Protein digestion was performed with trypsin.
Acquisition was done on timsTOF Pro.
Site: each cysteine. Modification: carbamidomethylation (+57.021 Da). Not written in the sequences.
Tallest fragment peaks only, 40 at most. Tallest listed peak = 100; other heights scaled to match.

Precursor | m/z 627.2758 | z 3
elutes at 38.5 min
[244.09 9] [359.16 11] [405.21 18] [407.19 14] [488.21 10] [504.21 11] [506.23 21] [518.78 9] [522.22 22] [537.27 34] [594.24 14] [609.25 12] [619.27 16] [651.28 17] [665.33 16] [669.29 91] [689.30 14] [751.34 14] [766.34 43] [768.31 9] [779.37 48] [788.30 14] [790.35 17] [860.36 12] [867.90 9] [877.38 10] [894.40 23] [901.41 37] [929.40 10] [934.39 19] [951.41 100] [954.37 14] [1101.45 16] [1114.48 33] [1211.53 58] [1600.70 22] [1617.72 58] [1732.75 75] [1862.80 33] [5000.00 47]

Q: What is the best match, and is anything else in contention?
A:
#1 FDDKYPYGDNQDQFK - 99%

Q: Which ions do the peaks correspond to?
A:
537.27 y4
665.33 y5
779.37 y6
894.40 y7
951.41 y8
1114.48 y9
1211.53 y10
1617.72 y13
1732.75 y14
506.23 b4
669.29 b5
766.34 b6
929.40 b7
1101.45 b9
405.21 y3-NH3
877.38 y7-NH3
934.39 y8-NH3
1600.70 y13-NH3
488.21 b4-H2O
651.28 b5-H2O
901.41 a7
359.16 internal DDK
407.19 internal DKY
522.22 internal DDKY

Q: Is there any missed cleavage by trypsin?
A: Number missed: 1, directly after K4.

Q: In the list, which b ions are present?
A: b4, b5, b6, b7 and b9.

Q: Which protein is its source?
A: Endoplasmic reticulum resident protein 29 (IZO911_LOCUS27948, A0A818IJL2, Adineta steineri), residues 48 to 62 (shared; other genes: 3).

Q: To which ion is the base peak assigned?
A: The ion y8 accounts for m/z 951.41: the last 8 residues (GDNQDQFK), charge 1+.